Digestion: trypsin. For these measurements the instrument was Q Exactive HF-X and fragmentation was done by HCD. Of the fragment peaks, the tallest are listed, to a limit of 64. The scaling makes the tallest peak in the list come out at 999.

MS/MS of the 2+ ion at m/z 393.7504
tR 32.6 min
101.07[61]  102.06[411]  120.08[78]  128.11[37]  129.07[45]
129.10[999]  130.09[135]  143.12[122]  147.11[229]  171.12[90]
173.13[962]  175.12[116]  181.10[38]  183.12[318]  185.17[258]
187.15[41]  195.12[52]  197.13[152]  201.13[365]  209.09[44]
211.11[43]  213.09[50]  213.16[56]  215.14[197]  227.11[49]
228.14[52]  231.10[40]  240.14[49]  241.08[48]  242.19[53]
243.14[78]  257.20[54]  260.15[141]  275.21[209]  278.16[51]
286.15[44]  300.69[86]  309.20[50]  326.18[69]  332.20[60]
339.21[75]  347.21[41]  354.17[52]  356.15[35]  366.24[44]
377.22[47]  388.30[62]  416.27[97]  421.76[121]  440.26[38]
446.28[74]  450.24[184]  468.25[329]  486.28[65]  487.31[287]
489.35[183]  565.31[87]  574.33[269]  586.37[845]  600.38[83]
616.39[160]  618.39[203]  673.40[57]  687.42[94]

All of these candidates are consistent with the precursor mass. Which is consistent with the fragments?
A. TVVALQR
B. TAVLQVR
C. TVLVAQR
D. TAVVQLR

Choice A, TVVALQR.

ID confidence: strong, 95%
Peak annotations: y_1 = 175.12; y_3 = 416.27; y_4 = 487.31; y_5 = 586.37; b_2 = 201.13; b_2-H2O = 183.12; a_2 = 173.13; immonium Q = 101.07